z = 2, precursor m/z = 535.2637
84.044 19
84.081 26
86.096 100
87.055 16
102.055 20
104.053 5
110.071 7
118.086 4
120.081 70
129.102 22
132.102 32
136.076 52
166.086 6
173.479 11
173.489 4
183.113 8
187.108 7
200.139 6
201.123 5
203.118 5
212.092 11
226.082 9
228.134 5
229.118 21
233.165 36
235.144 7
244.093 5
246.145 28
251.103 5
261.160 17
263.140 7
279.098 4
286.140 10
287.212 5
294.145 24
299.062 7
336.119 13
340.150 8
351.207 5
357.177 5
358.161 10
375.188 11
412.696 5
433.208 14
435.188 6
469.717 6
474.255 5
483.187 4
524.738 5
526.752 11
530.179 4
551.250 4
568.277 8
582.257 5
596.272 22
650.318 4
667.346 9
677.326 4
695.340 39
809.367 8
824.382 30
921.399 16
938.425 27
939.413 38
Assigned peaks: 84.044 immonium E-H2O | 86.096 immonium L/I | 87.055 immonium N | 102.055 immonium E | 120.081 immonium F | 132.102 y1 | 136.076 immonium Y | 226.082 internal EN-H2O | 228.134 y2-H2O | 229.118 y2-NH3 | 233.165 a2 | 235.144 internal YV-CO | 244.093 internal EN | 246.145 y2 | 251.103 internal DY-CO | 261.160 b2 | 263.140 internal YV | 279.098 internal DY | 286.140 internal LGD | 336.119 internal GDY | 357.177 y3-H2O | 358.161 y3-NH3 | 375.188 y3 | 433.208 b4 | 435.188 internal GDYV | 474.255 y4 | 526.752 precursor-NH3++ | 568.277 a5 | 596.272 b5 | 667.346 a6 | 677.326 b6-H2O | 695.340 b6 | 809.367 y7 | 824.382 b7 | 921.399 b8-NH3 | 938.425 b8
Ranked matches:
#1 FLGDYVENL (high)
PTMs: none
Formula: C50H72N10O16
Calculated mass: 1068.5128 Da
Matched intensity: 74%
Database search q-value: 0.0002
Organism: Homo sapiens
Measured neutral mass: 1068.513 Da
Residues the ladder does not order: F1-L2, G3-D4

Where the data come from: Biological source: Homo sapiens. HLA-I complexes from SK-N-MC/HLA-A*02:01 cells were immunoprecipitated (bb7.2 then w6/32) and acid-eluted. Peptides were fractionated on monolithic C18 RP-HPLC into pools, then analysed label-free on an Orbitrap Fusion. Experimental condition: run type: fraction series; strain: SK-N-MC expressing HLA-A*02:01; material: cells; health: Ewing sarcoma; treatment: interferon gamma; dose: 100 IU/mL; time: 24 h; extract: HLA class I peptides (bb7.2 immunoprecipitation); fraction: 6. Measurement was carried out with no protease digestion. Data were collected with HCD fragmentation on Orbitrap Fusion.